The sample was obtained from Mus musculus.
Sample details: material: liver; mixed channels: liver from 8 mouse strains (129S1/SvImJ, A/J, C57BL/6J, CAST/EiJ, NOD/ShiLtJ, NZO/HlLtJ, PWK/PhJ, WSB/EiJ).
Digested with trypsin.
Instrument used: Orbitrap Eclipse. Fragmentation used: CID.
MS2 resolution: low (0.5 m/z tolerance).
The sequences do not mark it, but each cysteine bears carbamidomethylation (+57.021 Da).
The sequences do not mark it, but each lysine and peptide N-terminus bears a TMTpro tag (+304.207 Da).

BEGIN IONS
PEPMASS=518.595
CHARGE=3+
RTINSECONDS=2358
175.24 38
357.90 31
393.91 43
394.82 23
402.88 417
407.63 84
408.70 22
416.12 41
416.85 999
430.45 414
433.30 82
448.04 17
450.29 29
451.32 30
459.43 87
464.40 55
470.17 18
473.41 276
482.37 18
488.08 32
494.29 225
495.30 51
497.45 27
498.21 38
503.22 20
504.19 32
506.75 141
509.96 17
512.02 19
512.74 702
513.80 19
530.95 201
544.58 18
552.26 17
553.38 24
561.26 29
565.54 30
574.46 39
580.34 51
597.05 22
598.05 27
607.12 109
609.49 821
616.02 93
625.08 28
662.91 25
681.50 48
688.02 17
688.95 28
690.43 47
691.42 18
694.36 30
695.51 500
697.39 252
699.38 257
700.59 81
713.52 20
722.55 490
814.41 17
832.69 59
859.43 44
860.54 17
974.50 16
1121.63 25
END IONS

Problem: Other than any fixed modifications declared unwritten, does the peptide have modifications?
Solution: No reportable modification.

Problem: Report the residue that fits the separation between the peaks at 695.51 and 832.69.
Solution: The residue matching the gap of 137.18 is histidine (H), residue mass 137.06.

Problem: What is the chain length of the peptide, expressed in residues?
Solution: Residues: 10.

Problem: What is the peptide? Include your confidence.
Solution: QFDHLDSTMR
Probability: 99%
Close rivals: none found

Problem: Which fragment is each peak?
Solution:
  175.24 y1 +R
  494.29 y4 +STM
  609.49 y5 +D
  722.55 y6 +L
  859.43 y7 +H
  430.45 y7^2
  974.50 y8 +D
  488.08 y8^2
  1121.63 y9 +F
  433.30 b1 +Q
  580.34 b2 +F
  695.51 b3 +D
  832.69 b4 +H
  416.85 b4^2
  473.41 b5^2 +L
  530.95 b6^2 +D
  574.46 b7^2 +S
  625.08 b8^2 +T
  690.43 b9^2 +M
  565.54 b7-H2O^2
  616.02 b8-H2O^2
  681.50 b9-H2O^2
  512.74 prec-H2O^3
  495.30 y4 M+1
  860.54 y7 M+1

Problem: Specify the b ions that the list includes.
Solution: b1, b2, b3, b4, b5, b6, b7, b8 and b9.

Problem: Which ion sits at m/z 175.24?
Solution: The ion observed at m/z 175.24 is y1. It represents the last residue (R), charge 1+.